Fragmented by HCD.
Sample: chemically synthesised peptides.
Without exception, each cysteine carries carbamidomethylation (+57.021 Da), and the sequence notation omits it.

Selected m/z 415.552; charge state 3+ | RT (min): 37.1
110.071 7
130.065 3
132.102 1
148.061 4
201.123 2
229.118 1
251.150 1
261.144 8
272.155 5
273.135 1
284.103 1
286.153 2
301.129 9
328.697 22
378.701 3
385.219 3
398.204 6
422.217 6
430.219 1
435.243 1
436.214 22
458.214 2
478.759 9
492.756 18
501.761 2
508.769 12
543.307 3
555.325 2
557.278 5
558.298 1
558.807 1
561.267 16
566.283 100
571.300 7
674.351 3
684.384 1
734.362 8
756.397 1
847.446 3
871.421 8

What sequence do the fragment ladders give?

The 3+ precursor ion, m/z 415.552, has neutral mass 1243.634 Da.

The y ladder begins at 19.018 (water plus a proton) and is read from the C-terminus:
y1 148.061: +129.043 = E
y2 261.144: +113.083 = L/I
y3 398.204: +137.060 = H
y4 561.267: +163.063 = Y
y5 674.351: +113.084 = L/I
The last y ion falls 570.29 short of MH+, which corresponds to residues left unassigned

For the b series, read from the N-terminus and start from a proton (1.007):
b2 229.118: +228.111 = maybe D + L/I, or E + V, or M + P; order not shown
b3 385.219: +156.101 = R
b4 571.300: +186.081 = W
b5 684.384: +113.084 = L/I
b6 847.446: +163.062 = Y
Mass difference, last b ion to MH+ minus H2O: 379.18 = residues left unassigned

Result: (228.111 Da)RWLYHLE, incomplete where a mass is shown. Read L as L or I.

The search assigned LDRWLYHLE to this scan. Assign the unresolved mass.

228.111 Da is LD, whose residues add up to 228.111.
Peptide mass: 1243.635 Da (calculated).

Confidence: 99%
Identified fragments: y(1) +E (148.061); y(2) +L (261.144); y(3) +H (398.204); y(4) +Y (561.267); y(5) +L (674.351); y(7)^2 +RW (508.769); y(8)^2 +D (566.283); b(2) +LD (229.118); b(3) +R (385.219); b(4) +W (571.300); b(4)^2 (286.153); b(5) +L (684.384); b(6) +Y (847.446); b(7)^2 +H (492.756); y(8)-18^2 (557.278); a(2) (201.123); a(4) (543.307); int. HL (251.150); int. YH-28 (273.135); int. YH (301.129); int. DRW (458.214); imm(H) (110.071)